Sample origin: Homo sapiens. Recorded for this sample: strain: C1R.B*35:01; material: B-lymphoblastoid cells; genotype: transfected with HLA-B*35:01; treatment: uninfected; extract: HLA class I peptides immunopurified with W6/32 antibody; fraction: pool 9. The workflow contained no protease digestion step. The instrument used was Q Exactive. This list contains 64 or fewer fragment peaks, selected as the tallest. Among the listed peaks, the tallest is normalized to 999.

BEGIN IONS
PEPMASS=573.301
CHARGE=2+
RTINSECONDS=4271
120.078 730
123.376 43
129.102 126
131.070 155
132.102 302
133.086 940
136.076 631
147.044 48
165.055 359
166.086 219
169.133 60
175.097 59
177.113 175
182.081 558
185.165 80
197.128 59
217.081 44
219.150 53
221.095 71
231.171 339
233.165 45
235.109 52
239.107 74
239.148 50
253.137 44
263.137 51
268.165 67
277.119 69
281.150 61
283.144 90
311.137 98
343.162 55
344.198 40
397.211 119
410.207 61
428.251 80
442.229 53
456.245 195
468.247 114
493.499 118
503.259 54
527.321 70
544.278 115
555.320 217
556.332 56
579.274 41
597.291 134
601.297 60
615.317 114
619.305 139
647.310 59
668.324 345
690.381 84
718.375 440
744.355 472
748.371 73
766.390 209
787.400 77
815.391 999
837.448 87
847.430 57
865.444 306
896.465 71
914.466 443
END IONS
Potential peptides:
- VPTSGIYFVY, probability 0.99
PTMs: none
Chemical formula: C57H80N10O15
Theoretical neutral mass: 1144.5805 Da
Intensity explained: 26%
Bonds covered: 5 of 9
Protein match: Lymphotoxin-alpha (LTA, P01374)
Location: 101-110
Taxon: Homo sapiens
Measured neutral mass: 1144.587 Da
Peak annotations:
182.081: y1
281.150: y2
197.128: b2
442.229: b5
718.375: b7
865.444: b8
263.137: y2-H2O
410.207: y3-H2O
847.430: b8-H2O
169.133: a2
690.381: a7
837.448: a8
343.162: int PTSG
456.245: int PTSGI
619.305: int PTSGIY
136.076: imm Y